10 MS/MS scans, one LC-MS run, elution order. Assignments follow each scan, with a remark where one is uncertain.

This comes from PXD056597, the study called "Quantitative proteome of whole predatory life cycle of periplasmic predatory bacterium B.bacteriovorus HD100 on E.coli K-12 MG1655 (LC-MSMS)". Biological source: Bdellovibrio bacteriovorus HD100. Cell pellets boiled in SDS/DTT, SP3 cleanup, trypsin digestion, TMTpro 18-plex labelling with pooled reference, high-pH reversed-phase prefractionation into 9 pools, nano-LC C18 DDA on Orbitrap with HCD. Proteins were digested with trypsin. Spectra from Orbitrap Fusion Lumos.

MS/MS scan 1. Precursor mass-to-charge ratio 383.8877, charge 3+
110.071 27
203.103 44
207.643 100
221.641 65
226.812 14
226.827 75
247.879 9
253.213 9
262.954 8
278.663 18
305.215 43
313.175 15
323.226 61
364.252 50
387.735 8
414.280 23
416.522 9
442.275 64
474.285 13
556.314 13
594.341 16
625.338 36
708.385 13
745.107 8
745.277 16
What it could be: unidentified
Neutral mass: 1148.641 Da

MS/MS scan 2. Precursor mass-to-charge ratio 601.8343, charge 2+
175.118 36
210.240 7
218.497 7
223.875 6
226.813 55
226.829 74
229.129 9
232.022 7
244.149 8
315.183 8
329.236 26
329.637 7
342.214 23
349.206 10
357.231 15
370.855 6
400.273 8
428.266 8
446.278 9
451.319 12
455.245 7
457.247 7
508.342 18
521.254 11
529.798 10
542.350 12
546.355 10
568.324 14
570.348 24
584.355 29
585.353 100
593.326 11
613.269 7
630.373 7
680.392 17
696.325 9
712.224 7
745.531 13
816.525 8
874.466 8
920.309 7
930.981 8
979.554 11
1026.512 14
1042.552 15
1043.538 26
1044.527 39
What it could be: no reliable match
Neutral mass: 1201.654 Da

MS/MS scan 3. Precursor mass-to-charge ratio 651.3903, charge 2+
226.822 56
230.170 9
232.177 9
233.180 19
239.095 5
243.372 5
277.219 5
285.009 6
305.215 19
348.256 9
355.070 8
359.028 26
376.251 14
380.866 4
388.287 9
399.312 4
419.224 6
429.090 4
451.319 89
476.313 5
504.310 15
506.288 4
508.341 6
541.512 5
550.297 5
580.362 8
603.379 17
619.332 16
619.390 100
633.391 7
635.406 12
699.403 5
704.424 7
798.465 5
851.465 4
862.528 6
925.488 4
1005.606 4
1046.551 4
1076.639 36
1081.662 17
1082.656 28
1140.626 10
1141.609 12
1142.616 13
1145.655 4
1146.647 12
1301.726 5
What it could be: none found
Neutral mass: 1300.766 Da

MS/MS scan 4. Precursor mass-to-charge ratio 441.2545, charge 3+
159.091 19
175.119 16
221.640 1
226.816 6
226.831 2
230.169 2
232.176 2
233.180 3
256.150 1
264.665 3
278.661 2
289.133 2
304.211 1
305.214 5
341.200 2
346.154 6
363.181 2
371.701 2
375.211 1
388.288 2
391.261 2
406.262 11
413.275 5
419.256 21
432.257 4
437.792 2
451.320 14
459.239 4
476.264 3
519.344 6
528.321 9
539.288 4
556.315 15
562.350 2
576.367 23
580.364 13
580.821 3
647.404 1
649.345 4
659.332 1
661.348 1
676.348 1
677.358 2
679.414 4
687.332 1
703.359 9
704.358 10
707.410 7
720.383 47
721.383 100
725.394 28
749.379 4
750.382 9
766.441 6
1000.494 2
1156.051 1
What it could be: unidentified
Neutral mass: 1320.742 Da

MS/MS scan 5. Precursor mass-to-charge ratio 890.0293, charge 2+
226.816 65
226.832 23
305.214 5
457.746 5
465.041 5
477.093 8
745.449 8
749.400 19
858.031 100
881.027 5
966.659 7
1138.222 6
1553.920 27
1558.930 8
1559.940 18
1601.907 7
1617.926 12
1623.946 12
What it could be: none found
Neutral mass: 1778.044 Da

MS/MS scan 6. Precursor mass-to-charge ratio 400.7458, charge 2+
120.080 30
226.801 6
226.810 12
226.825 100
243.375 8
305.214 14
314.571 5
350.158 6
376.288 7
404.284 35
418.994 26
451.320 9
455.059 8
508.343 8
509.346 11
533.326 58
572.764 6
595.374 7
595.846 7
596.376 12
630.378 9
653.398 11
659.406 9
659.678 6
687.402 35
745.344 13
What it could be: unidentified
Neutral mass: 799.477 Da

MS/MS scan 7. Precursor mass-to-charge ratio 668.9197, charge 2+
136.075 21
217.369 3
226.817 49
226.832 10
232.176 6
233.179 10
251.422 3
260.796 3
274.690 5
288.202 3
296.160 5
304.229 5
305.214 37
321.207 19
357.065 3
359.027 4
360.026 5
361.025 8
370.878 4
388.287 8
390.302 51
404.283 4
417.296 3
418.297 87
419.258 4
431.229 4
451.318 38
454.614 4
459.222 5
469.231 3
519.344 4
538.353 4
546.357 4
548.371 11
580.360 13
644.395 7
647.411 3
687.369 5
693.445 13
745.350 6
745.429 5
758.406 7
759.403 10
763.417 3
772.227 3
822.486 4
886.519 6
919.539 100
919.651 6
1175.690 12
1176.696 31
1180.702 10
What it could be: unidentified
Neutral mass: 1335.825 Da

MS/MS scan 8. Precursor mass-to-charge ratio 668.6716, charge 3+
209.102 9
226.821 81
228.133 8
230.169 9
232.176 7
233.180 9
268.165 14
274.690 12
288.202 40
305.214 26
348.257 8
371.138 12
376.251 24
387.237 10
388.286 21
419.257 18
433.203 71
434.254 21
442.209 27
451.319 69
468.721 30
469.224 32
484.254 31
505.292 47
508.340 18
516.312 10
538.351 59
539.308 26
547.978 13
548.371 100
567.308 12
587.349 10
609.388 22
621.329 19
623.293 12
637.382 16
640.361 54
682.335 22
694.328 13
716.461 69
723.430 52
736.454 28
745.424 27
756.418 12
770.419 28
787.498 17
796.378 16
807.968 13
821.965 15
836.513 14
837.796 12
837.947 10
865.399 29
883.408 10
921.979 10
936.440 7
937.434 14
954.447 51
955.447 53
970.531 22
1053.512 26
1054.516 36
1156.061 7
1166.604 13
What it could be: unassigned
Neutral mass: 2002.993 Da
Seems to contain ions of: [TMTpro]-FDDNSAVLINASK[TMTpro] [z=3] - 451.319: y1+ | 538.351: y2+ | 567.308: b2+ | 609.388: y3+ | 682.335: b3+ | 723.430: y4+ | 796.378: b4+ | 836.513: y5+ | 883.408: b5+ | 954.447: b6+ | 1053.512: b7+ | 1166.604: b8+

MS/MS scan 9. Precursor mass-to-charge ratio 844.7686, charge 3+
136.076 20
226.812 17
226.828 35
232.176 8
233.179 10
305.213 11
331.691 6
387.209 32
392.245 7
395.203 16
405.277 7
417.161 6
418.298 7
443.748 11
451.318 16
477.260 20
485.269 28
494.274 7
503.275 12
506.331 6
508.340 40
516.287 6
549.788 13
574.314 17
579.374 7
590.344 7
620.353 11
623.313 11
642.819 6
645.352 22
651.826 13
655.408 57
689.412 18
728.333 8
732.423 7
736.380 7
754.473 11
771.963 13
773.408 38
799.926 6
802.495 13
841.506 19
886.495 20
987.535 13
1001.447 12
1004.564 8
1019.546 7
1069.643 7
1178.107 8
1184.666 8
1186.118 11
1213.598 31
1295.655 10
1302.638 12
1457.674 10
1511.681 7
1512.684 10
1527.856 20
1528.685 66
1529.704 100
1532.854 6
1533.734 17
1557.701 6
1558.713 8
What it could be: no peptide assigned
Neutral mass: 2531.284 Da

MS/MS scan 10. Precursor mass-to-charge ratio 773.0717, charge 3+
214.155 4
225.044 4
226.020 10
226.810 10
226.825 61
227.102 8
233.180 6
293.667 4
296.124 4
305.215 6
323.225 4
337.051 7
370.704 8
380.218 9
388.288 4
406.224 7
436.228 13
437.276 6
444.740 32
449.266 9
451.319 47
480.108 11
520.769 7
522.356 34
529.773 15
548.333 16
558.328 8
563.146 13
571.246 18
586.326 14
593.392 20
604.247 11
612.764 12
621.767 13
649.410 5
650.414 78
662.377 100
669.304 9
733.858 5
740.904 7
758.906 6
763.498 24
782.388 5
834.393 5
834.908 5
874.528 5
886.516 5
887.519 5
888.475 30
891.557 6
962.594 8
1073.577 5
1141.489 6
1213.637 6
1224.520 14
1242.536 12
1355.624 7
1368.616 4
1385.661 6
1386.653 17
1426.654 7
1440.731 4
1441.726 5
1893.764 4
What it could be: unidentified
Neutral mass: 2316.193 Da